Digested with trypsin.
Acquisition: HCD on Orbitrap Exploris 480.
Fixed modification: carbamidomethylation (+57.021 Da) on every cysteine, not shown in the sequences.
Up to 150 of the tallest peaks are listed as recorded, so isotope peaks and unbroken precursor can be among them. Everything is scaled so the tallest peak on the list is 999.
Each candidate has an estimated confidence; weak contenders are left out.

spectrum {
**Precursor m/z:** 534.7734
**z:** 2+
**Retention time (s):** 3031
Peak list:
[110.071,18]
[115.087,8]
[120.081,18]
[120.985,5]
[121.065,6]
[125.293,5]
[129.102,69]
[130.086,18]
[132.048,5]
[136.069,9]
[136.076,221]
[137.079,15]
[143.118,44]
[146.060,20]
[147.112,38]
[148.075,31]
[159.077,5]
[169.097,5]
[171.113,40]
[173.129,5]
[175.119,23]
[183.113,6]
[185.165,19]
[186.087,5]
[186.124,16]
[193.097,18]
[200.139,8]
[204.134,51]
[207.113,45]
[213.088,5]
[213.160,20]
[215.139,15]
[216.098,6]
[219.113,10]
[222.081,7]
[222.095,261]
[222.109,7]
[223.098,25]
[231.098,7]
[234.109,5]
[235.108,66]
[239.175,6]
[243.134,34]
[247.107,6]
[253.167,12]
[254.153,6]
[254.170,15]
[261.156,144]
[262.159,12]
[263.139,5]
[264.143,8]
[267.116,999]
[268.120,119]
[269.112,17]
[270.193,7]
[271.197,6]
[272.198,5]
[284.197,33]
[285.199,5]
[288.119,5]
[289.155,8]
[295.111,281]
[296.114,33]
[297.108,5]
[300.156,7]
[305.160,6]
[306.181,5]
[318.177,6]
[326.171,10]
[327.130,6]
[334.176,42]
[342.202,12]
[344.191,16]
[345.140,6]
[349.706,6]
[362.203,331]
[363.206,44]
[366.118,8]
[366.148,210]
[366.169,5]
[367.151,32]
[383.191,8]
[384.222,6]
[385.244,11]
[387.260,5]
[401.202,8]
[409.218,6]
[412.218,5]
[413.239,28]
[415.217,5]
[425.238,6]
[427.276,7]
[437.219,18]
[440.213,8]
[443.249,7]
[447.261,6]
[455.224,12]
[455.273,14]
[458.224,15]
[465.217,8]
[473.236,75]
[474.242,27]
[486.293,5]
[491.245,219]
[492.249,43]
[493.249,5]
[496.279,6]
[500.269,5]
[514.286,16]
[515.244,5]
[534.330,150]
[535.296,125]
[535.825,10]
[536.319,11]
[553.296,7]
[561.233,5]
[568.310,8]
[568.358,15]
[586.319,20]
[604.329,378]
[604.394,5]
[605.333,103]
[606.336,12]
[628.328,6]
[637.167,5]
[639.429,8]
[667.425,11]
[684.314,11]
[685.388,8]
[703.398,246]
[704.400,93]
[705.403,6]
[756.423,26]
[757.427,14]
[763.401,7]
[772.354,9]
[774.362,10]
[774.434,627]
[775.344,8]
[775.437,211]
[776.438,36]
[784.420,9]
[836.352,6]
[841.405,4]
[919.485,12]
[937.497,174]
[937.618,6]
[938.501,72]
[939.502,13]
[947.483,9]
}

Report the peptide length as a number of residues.
Number of residues: 10.

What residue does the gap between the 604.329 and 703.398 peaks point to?
Subtraction gives 99.069, which matches the residue mass of valine (V) (99.068).

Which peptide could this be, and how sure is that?
MYAVIETGGK (prob. 0.99)

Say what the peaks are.
129.102: y1-H2O, 130.086: y1-NH3, 136.076: Y immonium, 137.079: Y immonium M+1, 143.118: AV-CO internal, 147.112: y1, 159.077: TG internal, 171.113: AV internal, 185.165: VI-CO internal, 186.124: y2-H2O, 204.134: y2, 207.113: YA-CO internal, 213.088: ET-H2O internal, 213.160: VI internal, 215.139: IE-CO internal, 216.098: TGG internal, 231.098: ET internal, 235.108: YA internal, 243.134: IE internal, 261.156: y3, 262.159: y3 M+1, 267.116: a2, 268.120: a2 M+1, 284.197: AVI internal, 285.199: AVI internal M+1, 288.119: ETG internal, 295.111: b2, 296.114: b2 M+1, 334.176: YAV internal, 342.202: VIE internal, 344.191: y4-H2O, 345.140: ETGG internal, 362.203: y4, 363.206: y4 M+1, 366.148: b3, 367.151: b3 M+1, 401.202: IETG internal, 413.239: AVIE internal, 437.219: a4, 443.249: VIET internal, 447.261: YAVI internal, 465.217: b4, 473.236: y5-H2O, 474.242: y5-H2O M+1, 491.245: y5, 492.249: y5 M+1, 493.249: y5 M+2, 586.319: y6-H2O, 604.329: y6, 605.333: y6 M+1, 606.336: y6 M+2, 685.388: y7-H2O, 703.398: y7, 704.400: y7 M+1, 705.403: y7 M+2, 756.423: y8-H2O, 757.427: y8-H2O M+1, 774.434: y8, 775.437: y8 M+1, 776.438: y8 M+2, 919.485: y9-H2O, 937.497: y9, 938.501: y9 M+1, 939.502: y9 M+2

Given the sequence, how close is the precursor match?
The deviation from the calculated m/z of 534.7733 is +0.1 ppm.

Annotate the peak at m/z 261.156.
That peak, m/z 261.156, is y3: the last 3 residues (GGK), charge 1+.